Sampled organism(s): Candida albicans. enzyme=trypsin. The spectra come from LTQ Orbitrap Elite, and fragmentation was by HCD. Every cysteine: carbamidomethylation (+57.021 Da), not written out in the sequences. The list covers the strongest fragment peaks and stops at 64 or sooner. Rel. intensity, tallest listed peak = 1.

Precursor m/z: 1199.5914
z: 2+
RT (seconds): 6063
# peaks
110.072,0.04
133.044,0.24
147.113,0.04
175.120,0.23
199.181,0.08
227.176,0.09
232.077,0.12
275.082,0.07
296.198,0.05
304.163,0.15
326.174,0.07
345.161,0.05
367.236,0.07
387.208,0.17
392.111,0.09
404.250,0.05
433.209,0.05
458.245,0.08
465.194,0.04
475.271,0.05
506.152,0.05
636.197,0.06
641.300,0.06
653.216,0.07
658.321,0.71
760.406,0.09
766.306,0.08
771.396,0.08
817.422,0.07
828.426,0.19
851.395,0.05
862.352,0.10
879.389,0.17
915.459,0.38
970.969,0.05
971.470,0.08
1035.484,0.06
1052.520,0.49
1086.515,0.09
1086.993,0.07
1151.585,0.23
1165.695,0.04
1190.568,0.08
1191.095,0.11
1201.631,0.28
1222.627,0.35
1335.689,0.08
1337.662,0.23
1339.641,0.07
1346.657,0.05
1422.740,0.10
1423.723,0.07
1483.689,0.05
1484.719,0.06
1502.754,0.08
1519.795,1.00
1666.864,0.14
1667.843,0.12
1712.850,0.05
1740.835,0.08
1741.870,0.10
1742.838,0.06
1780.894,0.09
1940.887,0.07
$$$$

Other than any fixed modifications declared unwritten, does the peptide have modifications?
No, there is none to report.

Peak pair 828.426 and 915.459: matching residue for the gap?
The spacing comes out at 87.033. That corresponds to serine (S), residue mass 87.032.

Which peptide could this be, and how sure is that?
1. LLCACNFPSIAVHSGLPQEER, high

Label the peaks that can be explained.
mz,ion
110.07,imm H
133.04,imm C(cam)
175.12,y1
199.18,a2
227.18,b2
232.08,int CA
275.08,int CN
304.16,y2
345.16,int LCA
387.21,b3
392.11,int CAC
433.21,y3
458.25,b4
506.15,int CACN
641.30,y5-NH3
658.32,y5
760.41,y14²⁺
771.40,y6
828.43,y7
851.40,a7
862.35,b7-NH3
879.39,b7
915.46,y8
970.97,y17²⁺
971.47,y17²⁺ iso1
1035.48,y9-NH3
1052.52,y9
1086.52,y19²⁺
1151.59,y10
1191.10,p-NH3²⁺
1222.63,y11
1346.66,b12
1422.74,y13
1502.75,y14-NH3
1519.80,y14
1666.86,y15
1780.89,y16

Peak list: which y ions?
y1, y2, y3, y5, y6, y7, y8, y9, y10, y11, y13, y14, y15, y16, y17 and y19.

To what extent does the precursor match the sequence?
The calculated m/z comes out at 1199.5857, for an error of +4.7 ppm.

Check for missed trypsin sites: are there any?
There are none.

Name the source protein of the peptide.
ATP-dependent RNA helicase SUB2 (SUB2, A0A1D8PKZ3), residues 312 to 332.